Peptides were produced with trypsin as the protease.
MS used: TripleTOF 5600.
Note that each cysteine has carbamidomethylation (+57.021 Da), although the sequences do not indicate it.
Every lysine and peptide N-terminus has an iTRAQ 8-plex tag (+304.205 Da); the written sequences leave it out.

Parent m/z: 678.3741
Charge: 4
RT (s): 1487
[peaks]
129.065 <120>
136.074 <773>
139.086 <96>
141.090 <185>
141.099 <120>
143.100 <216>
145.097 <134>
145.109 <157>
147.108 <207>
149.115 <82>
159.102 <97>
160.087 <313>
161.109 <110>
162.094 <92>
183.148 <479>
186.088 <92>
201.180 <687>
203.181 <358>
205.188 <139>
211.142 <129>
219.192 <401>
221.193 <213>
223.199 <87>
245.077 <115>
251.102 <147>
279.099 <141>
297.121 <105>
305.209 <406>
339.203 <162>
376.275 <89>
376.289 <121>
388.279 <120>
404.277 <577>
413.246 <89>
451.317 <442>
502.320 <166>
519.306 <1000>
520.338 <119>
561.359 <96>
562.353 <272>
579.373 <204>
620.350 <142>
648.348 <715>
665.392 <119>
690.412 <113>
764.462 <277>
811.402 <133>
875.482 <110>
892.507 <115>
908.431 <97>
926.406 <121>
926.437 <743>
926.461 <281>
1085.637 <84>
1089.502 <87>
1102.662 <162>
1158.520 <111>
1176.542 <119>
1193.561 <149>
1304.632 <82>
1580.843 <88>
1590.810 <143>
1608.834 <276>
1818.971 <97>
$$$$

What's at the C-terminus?
K, that is, lysine.

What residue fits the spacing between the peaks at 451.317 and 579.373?
For a gap of 128.056, the match is glutamine (Q), with residue mass 128.059.

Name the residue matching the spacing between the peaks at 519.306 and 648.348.
The residue mass of glutamate (E) is 129.043, which matches the gap of 129.042.

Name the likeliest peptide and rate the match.
VDEYDYSKPIQGQQK
Match confidence: 99%

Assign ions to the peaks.
- imm(Y), 136.074
- internal PI-CO, 183.148
- internal QG, 186.088
- internal PI, 211.142
- internal DE, 245.077
- internal YS, 251.102
- intact tag, 305.209
- internal PIQ, 339.203
- a(1), 376.289
- b(1), 404.277
- y(1), 451.317
- b(2), 519.306
- internal SK, 520.338
- y(2)-NH3, 562.353
- y(2), 579.373
- a(3), 620.350
- b(3), 648.348
- y(3)-NH3, 690.412
- y(4), 764.462
- b(4), 811.402
- y(5)-NH3, 875.482
- y(5), 892.507
- b(5)-H2O, 908.431
- b(5), 926.437
- y(7)-NH3, 1085.637
- b(6), 1089.502
- y(7), 1102.662
- b(7)-H2O, 1158.520
- b(7), 1176.542
- a(8), 1580.843
- b(8)-H2O, 1590.810
- b(8), 1608.834
- b(10), 1818.971

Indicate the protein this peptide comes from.
Succinate dehydrogenase [ubiquinone] flavoprotein subunit, mitochondrial (Sdha, Q8K2B3), residues 601 to 615.

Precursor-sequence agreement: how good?
The calculated m/z comes out at 678.3758, for an error of -2.5 ppm.

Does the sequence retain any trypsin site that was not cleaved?
No.